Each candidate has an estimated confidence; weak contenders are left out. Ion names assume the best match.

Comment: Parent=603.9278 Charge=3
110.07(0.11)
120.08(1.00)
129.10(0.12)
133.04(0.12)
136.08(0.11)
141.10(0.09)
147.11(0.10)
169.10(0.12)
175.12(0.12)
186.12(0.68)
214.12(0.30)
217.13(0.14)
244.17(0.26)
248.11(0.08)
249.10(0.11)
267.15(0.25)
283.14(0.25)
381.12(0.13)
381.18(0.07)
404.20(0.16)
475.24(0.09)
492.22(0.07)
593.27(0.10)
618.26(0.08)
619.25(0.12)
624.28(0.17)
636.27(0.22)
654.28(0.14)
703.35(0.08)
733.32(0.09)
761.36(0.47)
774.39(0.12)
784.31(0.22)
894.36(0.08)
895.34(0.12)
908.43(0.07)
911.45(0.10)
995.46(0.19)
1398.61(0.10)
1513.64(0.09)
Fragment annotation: imm H 110.07 | imm F 120.08 | y1-H2O 129.10 | imm C(cam) 133.04 | imm Y 136.08 | y1 147.11 | y2 244.17 | b2-H2O 248.11 | b2-NH3 249.10 | int C[+57.0215]GY 381.12 | y3 404.20 | y5 624.28 | b6-H2O 636.27 | b6 654.28 | b7-H2O 733.32 | y6 784.31 | y7-NH3 895.34
Candidates, best first:
1. QHTGETPFQC[+57.0215]GYC[+57.0215]PK - 0.90
Monoisotopic mass: 1808.7610 Da | Mass error: +0.3 ppm | Intensity explained: 46% | Observed mass: 1808.762 Da

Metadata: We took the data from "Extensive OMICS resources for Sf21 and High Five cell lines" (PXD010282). Species in the dataset: Spodoptera frugiperda and Trichoplusia ni. The sample: strain: Sf21; material: cells; extract: tryptic peptides, high pH reversed-phase prefractionated; method: MaxQuant Andromeda peak list, HCD FTMS. The protease used was trypsin. Where isotope peaks gave a fragment's charge, it was converted to its singly charged m/z.